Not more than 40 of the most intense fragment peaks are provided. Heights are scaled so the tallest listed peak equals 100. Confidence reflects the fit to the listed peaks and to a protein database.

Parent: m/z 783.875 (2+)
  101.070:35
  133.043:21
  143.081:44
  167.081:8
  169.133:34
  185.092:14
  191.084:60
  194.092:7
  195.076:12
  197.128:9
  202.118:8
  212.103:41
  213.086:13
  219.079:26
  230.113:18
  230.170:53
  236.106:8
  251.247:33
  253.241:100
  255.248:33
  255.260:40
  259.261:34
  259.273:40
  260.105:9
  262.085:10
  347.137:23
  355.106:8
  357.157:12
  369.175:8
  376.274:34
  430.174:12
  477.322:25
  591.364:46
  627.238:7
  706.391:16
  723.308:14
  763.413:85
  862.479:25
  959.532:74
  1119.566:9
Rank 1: SMQTC(cam)PVGDNTK(tmt), firm
Modified residues: carbamidomethylation on C5 and a TMT 6/10/11-plex tag on K12 | Elemental formula: C60[13C]4H108N17[15N]O23S2 | Monoisotopic mass: 1565.7381 Da | Intensity explained: 51% | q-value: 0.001 | Source protein: Lysosomal-associated transmembrane protein (MGAL_10B015531, A0A8B6EY18) | Position in protein: 56-67 | Protein's organism: Mytilus galloprovincialis | Neutral mass: 1565.735 Da
Peak annotations:
- y1, 376.274
- y2, 477.322
- y3, 591.364
- y4, 706.391
- y5, 763.413
- y6, 862.479
- y7, 959.532
- y8, 1119.566
- b2, 219.079
- b3, 347.137
- b4-H2O, 430.174
- a2, 191.084
- C(cam)PV internal, 357.157
- PVGD internal, 369.175
- immonium Q, 101.070
- immonium C(cam), 133.043
- intact tag, 230.170

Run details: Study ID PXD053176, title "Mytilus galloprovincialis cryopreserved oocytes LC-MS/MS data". The sample was sourced from Mytilus galloprovincialis. Sample conditions: material: oocytes; multiplexed conditions: seawater control, DMSO 1.5 M, ethylene glycol 1.5 M, each cryoprotectant with flash freezing or monitored slow freezing; fraction: 1. Peptides were produced with trypsin as the protease. Measured on LTQ Orbitrap Elite.